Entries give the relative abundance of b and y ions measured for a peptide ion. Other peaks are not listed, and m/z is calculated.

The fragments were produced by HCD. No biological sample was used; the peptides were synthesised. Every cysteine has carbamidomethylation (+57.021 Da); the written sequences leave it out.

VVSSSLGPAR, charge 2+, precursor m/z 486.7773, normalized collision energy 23
• 199.144 → 0.370 b2
• 286.176 → 0.050 b3
• 343.209 → 0.040 y3
• 387.709 → 0.030 y8++
• 400.230 → 0.180 y4
• 437.243 → 0.030 y9++
• 460.240 → 0.010 b5
• 513.314 → 0.080 y5
• 573.324 → 0.030 b6
• 600.346 → 0.080 y6
• 687.378 → 0.100 y7
• 774.410 → 1.000 y8
• 873.479 → 0.050 y9

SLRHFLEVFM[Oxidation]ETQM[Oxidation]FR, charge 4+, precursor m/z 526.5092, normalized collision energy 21
• 299.144 → 0.033 y4++
• 322.187 → 0.067 y2
• 349.668 → 0.200 y5++
• 377.722 → 0.100 b6++
• 426.222 → 0.333 b10+++
• 442.243 → 0.100 b7++
• 469.223 → 0.567 y3
• 491.777 → 0.367 b8++
• 502.919 → 0.433 b12+++
• 565.311 → 0.633 b9++
• 594.617 → 0.100 b14+++
• 597.281 → 1.000 y4
• 638.829 → 0.467 b10++
• 698.329 → 0.333 y5
• 703.350 → 0.533 b11++
• 753.874 → 0.067 b12++
• 827.372 → 0.167 y6

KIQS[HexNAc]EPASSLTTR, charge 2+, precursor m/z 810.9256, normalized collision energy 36
• 175.119 → 0.050 y1
• 242.186 → 0.050 b2
• 370.245 → 0.070 b3
• 377.214 → 0.020 y3
• 416.730 → 0.050 y8++
• 490.298 → 0.020 y4
• 577.330 → 0.050 y5
• 664.362 → 0.080 y6
• 735.400 → 0.050 y7
• 832.452 → 1.000 y8
• 961.495 → 0.140 y9
• 1251.606 → 0.020 y10

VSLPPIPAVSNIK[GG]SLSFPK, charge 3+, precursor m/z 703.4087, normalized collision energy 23
• 187.108 → 0.050 b2
• 244.166 → 0.020 y2
• 300.192 → 0.030 b3
• 397.245 → 0.010 b4
• 607.381 → 0.010 b6
• 678.382 → 0.020 y6
• 702.896 → 0.040 y12++
• 751.422 → 0.070 y13++
• 856.491 → 0.170 y15++
• 905.017 → 1.000 y16++
• 920.520 → 0.020 y7
• 961.572 → 0.050 b10
• 1005.075 → 0.040 y18++

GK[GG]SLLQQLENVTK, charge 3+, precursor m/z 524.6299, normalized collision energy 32
• 147.113 → 0.160 y1
• 248.160 → 0.320 y2
• 300.167 → 0.160 b2
• 307.187 → 0.130 b5++
• 347.229 → 0.100 y3
• 352.203 → 0.060 y6++
• 371.216 → 0.140 b6++
• 387.199 → 0.130 b3
• 416.232 → 0.020 y7++
• 435.246 → 0.060 b7++
• 461.272 → 0.300 y4
• 480.261 → 0.030 y8++
• 500.283 → 0.520 b4
• 590.314 → 0.870 y5
• 613.367 → 0.650 b5
• 662.865 → 0.030 b11++
• 703.398 → 1.000 y6
• 741.425 → 0.240 b6
• 831.457 → 0.690 y7
• 869.484 → 0.170 b7
• 959.516 → 0.130 y8
• 1072.600 → 0.050 y9

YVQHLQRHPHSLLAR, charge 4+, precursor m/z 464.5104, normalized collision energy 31
• 175.119 → 0.161 y1
• 246.156 → 0.048 y2
• 263.139 → 0.145 b2
• 348.711 → 0.177 y6++
• 359.240 → 0.258 y3
• 391.198 → 0.032 b3
• 397.238 → 0.468 y7++
• 432.895 → 0.016 b10+++
• 443.262 → 0.048 y11+++
• 461.906 → 0.048 b11+++
• 463.254 → 0.048 b7++
• 472.324 → 0.177 y4
• 488.948 → 0.581 y12+++
• 531.634 → 0.677 y13+++
• 543.818 → 0.048 y9++
• 559.356 → 0.613 y5
• 564.657 → 1.000 y14+++
• 607.847 → 0.210 y10++
• 648.839 → 0.032 b10++
• 664.389 → 0.403 y11++
• 692.355 → 0.032 b11++
• 696.415 → 0.129 y6
• 732.918 → 0.210 y12++
• 793.468 → 0.097 y7

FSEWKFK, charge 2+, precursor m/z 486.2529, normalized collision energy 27
• 147.113 → 0.130 y1
• 235.108 → 0.390 b2
• 294.181 → 0.190 y2
• 364.150 → 0.080 b3
• 369.203 → 0.050 y5++
• 412.719 → 0.340 y6++
• 422.276 → 0.130 y3
• 550.230 → 0.050 b4
• 608.355 → 0.440 y4
• 678.325 → 0.060 b5
• 737.398 → 0.780 y5
• 824.430 → 1.000 y6

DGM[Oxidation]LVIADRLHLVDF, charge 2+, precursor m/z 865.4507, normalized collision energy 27
• 166.086 → 0.070 y1
• 281.113 → 0.100 y2
• 320.091 → 0.510 b3
• 433.175 → 0.350 b4
• 532.244 → 0.280 b5
• 619.322 → 0.940 b11++
• 630.325 → 0.190 y5
• 645.328 → 0.070 b6
• 675.864 → 1.000 b12++
• 716.365 → 0.080 b7
• 725.398 → 0.940 b13++
• 782.911 → 0.700 b14++
• 807.937 → 0.130 y14++
• 899.510 → 0.150 y7
• 1014.537 → 0.150 y8
• 1085.574 → 0.400 y9
• 1100.577 → 0.240 b10
• 1198.658 → 0.640 y10
• 1237.636 → 0.170 b11
• 1297.726 → 0.210 y11
• 1410.810 → 0.120 y12

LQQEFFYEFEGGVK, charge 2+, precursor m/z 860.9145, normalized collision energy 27
• 147.113 → 0.020 y1
• 242.150 → 0.740 b2
• 246.181 → 0.040 y2
• 360.224 → 0.210 y4
• 370.208 → 0.220 b3
• 489.267 → 0.120 y5
• 499.251 → 0.150 b4
• 636.335 → 0.290 y6
• 646.320 → 0.090 b5
• 740.343 → 0.090 y12++
• 765.378 → 0.400 y7
• 793.388 → 0.040 b6
• 928.441 → 0.770 y8
• 1075.510 → 0.840 y9
• 1222.578 → 0.970 y10
• 1351.620 → 0.690 y11
• 1479.679 → 1.000 y12

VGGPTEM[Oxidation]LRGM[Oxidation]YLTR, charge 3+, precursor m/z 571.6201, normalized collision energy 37
• 157.097 → 0.875 b2
• 175.119 → 0.625 y1
• 214.119 → 0.188 b3
• 276.167 → 0.125 y2
• 389.251 → 0.062 y3
• 456.740 → 0.125 y7++
• 479.245 → 0.562 b9++
• 513.282 → 0.250 y8++
• 552.314 → 0.188 y4
• 586.799 → 0.312 y9++
• 651.321 → 0.562 y10++
• 701.844 → 1.000 y11++
• 750.371 → 0.188 y12++
• 756.371 → 0.188 y6
• 778.882 → 0.250 y13++
• 807.392 → 0.812 y14++

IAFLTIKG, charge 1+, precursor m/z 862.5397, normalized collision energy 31
• 185.128 → 0.159 b2
• 204.134 → 0.413 y2
• 317.218 → 0.143 y3
• 332.197 → 1.000 b3
• 418.266 → 0.381 y4
• 445.281 → 0.190 b4
• 531.350 → 0.159 y5
• 546.329 → 0.381 b5
• 659.413 → 0.111 b6
• 678.419 → 0.175 y6

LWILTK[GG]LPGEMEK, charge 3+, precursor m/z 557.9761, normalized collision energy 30
• 147.113 → 0.030 y1
• 276.155 → 0.020 y2
• 300.171 → 0.510 b2
• 345.660 → 0.250 y6++
• 402.202 → 0.010 y7++
• 407.196 → 0.050 y3
• 413.255 → 0.170 b3
• 523.271 → 0.040 y8++
• 526.339 → 0.040 b4
• 536.238 → 0.020 y4
• 573.795 → 0.180 y9++
• 593.260 → 0.090 y5
• 627.386 → 0.020 b5
• 630.337 → 0.120 y10++
• 686.879 → 0.100 y11++
• 690.313 → 1.000 y6
• 779.919 → 0.020 y12++
• 803.397 → 0.180 y7
• 869.524 → 0.050 b6
• 982.608 → 0.020 b7
• 1045.535 → 0.040 y8
• 1146.582 → 0.080 y9
• 1259.666 → 0.030 y10